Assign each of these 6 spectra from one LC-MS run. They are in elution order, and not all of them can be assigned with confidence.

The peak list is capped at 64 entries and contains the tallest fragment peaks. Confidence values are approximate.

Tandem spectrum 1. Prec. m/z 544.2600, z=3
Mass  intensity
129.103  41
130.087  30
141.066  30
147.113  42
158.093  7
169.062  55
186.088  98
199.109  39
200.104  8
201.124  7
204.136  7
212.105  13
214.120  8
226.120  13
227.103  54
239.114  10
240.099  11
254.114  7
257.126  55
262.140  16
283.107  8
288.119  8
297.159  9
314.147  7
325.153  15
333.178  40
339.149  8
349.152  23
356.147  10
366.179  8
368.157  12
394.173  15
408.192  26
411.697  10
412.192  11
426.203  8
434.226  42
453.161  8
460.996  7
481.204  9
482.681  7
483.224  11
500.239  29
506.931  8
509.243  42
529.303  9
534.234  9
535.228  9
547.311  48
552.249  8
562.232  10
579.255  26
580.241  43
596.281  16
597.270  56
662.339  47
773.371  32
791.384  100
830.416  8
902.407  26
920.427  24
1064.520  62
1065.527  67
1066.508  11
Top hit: ALKEGN(deam)PEEDLTADK
Confidence: 0.70
Next best: ALKEGNPEEDLTADK selected as M+1 - 0.20
The 1 Da shift has two readings: isotope or deamidation.
Source protein: Macrophage-capping protein (CAPG, P40121)
Observed mass: 1629.758 Da
Ions assigned for the first candidate:
147.11 → y_1 +K
262.14 → y_2 +D
333.18 → y_3 +A
434.23 → y_4 +T
547.31 → y_5 +L
662.34 → y_6 +D
791.38 → y_7 +E
920.43 → y_8 +E
509.24 → y_9(2+) +P
129.10 → y_1-H2O
130.09 → y_1-NH3
529.30 → y_5-H2O
773.37 → y_7-H2O
902.41 → y_8-H2O
500.24 → y_9-H2O(2+)
534.23 → b_10-NH3(2+)
288.12 → internal TAD
356.15 → internal PEE

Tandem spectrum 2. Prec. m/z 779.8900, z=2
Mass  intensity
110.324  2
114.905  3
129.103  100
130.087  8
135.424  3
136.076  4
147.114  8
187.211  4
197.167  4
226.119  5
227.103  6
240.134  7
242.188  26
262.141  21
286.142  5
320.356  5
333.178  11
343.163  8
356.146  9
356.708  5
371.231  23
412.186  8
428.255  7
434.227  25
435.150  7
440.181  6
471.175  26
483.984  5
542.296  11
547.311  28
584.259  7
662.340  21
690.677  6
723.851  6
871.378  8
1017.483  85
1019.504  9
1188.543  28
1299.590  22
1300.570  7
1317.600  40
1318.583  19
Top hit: LKEGNPEEDLTADK
Confidence: 0.99
Next best: none close
Molecular formula: C65H107N17O27
Theoretical neutral mass: 1557.7522 Da
Source protein: Macrophage-capping protein (CAPG, P40121)
Observed mass: 1557.765 Da
Ions assigned:
147.11 → y_1 +K
262.14 → y_2 +D
333.18 → y_3 +A
434.23 → y_4 +T
547.31 → y_5 +L
662.34 → y_6 +D
1017.48 → y_9 +PEE
1188.54 → y_11 +GN
1317.60 → y_12 +E
242.19 → b_2 +LK
371.23 → b_3 +E
428.26 → b_4 +G
542.30 → b_5 +N
129.10 → y_1-H2O
130.09 → y_1-NH3
1300.57 → y_12-NH3
227.10 → internal PE
356.15 → internal PEE
471.18 → internal PEED
584.26 → internal PEEDL

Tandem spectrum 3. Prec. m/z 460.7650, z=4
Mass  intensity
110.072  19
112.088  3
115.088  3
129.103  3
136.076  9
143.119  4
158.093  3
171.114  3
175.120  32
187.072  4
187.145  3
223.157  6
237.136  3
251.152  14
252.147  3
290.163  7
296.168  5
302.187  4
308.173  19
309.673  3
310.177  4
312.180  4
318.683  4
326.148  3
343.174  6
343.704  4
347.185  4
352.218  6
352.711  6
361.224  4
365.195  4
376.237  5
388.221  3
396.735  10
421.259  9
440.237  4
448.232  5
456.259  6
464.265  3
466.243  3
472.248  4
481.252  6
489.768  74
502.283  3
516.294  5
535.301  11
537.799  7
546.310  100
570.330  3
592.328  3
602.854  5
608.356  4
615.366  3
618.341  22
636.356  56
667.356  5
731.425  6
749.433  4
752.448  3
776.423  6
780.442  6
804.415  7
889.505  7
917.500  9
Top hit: AVHLNTLLGERPVQHR
Confidence: 0.99
Next best: none close
Molecular formula: C80H134N28O22
Theoretical neutral mass: 1839.0227 Da
Source protein: Macrophage-capping protein (CAPG, P40121)
Observed mass: 1839.031 Da
Ions assigned:
175.12 → y_1 +R
312.18 → y_2 +H
440.24 → y_3 +Q
396.74 → y_6(2+) +RPV
489.77 → y_8(2+) +GE
546.31 → y_9(2+) +L
171.11 → b_2 +AV
308.17 → b_3 +H
421.26 → b_4 +L
535.30 → b_5 +N
636.36 → b_6 +T
318.68 → b_6(2+)
749.43 → b_7 +L
158.09 → y_1-NH3
388.22 → y_6-NH3(2+)
481.25 → y_8-NH3(2+)
537.80 → y_9-NH3(2+)
290.16 → b_3-H2O
618.34 → b_6-H2O
309.67 → b_6-H2O(2+)
731.43 → b_7-H2O
143.12 → a_2
608.36 → a_6
456.26 → parent-H2O(4+)
187.07 → internal GE
223.16 → internal HL-CO
237.14 → internal VH
251.15 → internal HL
343.17 → internal GER
365.20 → internal HLN
464.27 → internal VHLN
466.24 → internal HLNT
110.07 → immonium H
112.09 → immonium R-NH3

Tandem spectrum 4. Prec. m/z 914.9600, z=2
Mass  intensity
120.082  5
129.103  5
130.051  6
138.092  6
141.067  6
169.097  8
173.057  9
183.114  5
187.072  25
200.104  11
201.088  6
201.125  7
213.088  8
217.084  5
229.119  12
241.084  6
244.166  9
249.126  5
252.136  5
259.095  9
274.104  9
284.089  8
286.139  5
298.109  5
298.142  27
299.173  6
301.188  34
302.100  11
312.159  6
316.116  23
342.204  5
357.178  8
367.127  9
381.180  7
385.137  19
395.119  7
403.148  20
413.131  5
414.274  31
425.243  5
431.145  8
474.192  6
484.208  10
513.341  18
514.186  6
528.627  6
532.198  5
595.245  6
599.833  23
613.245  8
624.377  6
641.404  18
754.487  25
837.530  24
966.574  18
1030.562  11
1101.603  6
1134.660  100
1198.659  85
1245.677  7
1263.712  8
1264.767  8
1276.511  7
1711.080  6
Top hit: VTDGEEPAEM(ox)IQVLGPK
Confidence: 0.99
Next best: none close
Molecular formula: C78H129N19O29S
Theoretical neutral mass: 1827.8924 Da
Source protein: Macrophage-capping protein (CAPG, P40121)
Observed mass: 1827.905 Da
Ions assigned:
244.17 → y_2 +PK
301.19 → y_3 +G
414.27 → y_4 +L
513.34 → y_5 +V
641.40 → y_6 +Q
754.49 → y_7 +I
1030.56 → y_9 +EM(ox)
1101.60 → y_10 +A
1198.66 → y_11 +P
599.83 → y_11(2+)
201.13 → b_2 +VT
129.10 → y_1-H2O
624.38 → y_6-NH3
837.53 → y_8-CH4SO
966.57 → y_9-CH4SO
1134.66 → y_11-CH4SO
183.11 → b_2-H2O
298.14 → b_3-H2O
484.21 → b_5-H2O
613.25 → b_6-H2O
274.10 → internal TDG
284.09 → internal DGE-H2O
302.10 → internal DGE
316.12 → internal GEE
403.15 → internal TDGE
431.15 → internal DGEE

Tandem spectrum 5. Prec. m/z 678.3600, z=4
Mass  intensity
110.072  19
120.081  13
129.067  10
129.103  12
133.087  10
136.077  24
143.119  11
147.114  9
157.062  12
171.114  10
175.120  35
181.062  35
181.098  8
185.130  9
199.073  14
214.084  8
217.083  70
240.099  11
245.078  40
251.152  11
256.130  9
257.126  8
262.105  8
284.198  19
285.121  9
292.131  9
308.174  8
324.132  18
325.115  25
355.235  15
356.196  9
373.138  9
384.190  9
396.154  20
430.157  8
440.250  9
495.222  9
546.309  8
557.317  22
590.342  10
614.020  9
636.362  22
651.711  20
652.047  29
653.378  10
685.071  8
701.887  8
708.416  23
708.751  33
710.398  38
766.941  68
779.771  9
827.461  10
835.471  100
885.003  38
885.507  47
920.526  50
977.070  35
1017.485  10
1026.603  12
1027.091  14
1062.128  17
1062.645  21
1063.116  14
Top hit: (ac)-EQGAC(cam)AVLAVHLNTLLGERPVQHR
Confidence: 0.90
Next best: none close
Molecular formula: C116H192N38O35S
Theoretical neutral mass: 2709.4133 Da
Source protein: Macrophage-capping protein (CAPG, P40121)
Observed mass: 2709.411 Da
Ions assigned:
175.12 → y_1 +R
636.36 → y_5
546.31 → y_9(2+)
653.38 → y_11(2+) +TL
710.40 → y_12(2+) +N
766.94 → y_13(2+) +L
835.47 → y_14(2+) +H
557.32 → y_14(3+)
885.00 → y_15(2+) +V
590.34 → y_15(3+)
920.53 → y_16(2+) +A
614.02 → y_16(3+)
977.07 → y_17(2+) +L
651.71 → y_17(3+)
1026.60 → y_18(2+) +V
1062.13 → y_19(2+) +A
708.42 → y_19(3+)
701.89 → y_12-NH3(2+)
129.07 → internal GA
143.12 → internal AV-CO
171.11 → internal AV
185.13 → internal LA
251.15 → internal HL
257.13 → internal QGA
284.20 → internal AVL
308.17 → internal AVH
355.24 → internal AVLA
110.07 → immonium H
652.05 → y_17(3+) M+1
708.75 → y_19(3+) M+1
885.51 → y_15(2+) M+1

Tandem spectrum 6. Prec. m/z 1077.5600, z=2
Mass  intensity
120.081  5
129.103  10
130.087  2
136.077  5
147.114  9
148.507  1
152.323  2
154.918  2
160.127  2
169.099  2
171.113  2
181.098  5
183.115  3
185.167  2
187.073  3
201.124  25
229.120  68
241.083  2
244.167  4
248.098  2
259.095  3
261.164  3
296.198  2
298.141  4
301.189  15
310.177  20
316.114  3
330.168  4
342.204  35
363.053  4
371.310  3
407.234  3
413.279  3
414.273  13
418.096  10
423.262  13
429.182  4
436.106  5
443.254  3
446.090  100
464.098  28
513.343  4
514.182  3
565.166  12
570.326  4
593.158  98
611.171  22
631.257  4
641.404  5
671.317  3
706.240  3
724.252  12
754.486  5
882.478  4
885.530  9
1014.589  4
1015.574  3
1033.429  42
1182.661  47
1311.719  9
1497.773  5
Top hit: VEIVTDGEEPAEMIQVLGPK
Confidence: 0.99
Next best: none close
Molecular formula: C94H156N22O33S
Theoretical neutral mass: 2153.0926 Da
Source protein: Macrophage-capping protein (CAPG, P40121)
Observed mass: 2153.105 Da
Ions assigned:
147.11 → y_1 +K
244.17 → y_2 +P
301.19 → y_3 +G
414.27 → y_4 +L
513.34 → y_5 +V
641.40 → y_6 +Q
754.49 → y_7 +I
885.53 → y_8 +M
1182.66 → y_11 +PAE
1497.77 → y_14 +GEE
229.12 → b_2 +VE
342.20 → b_3 +I
129.10 → y_1-H2O
130.09 → y_1-NH3
423.26 → b_4-H2O
201.12 → a_2
298.14 → internal EPA
316.11 → internal GEE
429.18 → internal PAEM
443.25 → internal EIVT

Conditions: Sample: Homo sapiens. Fragmentation mode: HCD.